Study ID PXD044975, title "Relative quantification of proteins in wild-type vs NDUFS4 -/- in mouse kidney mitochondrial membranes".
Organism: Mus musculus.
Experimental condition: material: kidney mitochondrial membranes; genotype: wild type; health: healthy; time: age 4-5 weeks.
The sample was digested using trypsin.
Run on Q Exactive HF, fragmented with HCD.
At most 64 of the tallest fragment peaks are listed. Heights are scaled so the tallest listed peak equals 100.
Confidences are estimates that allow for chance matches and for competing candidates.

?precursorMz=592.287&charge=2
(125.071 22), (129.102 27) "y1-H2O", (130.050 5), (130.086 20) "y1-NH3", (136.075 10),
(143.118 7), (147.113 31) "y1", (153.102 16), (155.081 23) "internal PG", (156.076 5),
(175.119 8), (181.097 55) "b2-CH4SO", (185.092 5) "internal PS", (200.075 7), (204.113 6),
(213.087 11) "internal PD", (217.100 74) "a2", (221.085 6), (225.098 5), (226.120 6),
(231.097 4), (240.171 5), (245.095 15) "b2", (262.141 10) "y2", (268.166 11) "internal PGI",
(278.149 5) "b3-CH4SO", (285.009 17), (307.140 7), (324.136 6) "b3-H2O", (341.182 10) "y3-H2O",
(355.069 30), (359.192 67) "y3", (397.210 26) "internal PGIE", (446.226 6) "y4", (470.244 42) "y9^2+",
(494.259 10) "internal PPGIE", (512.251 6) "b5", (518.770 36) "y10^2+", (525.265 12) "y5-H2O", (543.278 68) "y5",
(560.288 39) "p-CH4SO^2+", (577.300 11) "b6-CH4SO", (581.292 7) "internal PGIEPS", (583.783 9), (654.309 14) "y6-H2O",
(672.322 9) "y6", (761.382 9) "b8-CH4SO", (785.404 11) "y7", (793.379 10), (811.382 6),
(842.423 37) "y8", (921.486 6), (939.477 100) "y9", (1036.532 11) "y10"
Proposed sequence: M(ox)PPGIEPSPDK
Est. probability: 99%
Modified residues: oxidation on M1 | Intensity explained: 81% | Bond coverage: 10 of 10 | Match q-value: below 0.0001 | Neutral mass: 1182.559 Da | Specificity: one end was not made by the enzyme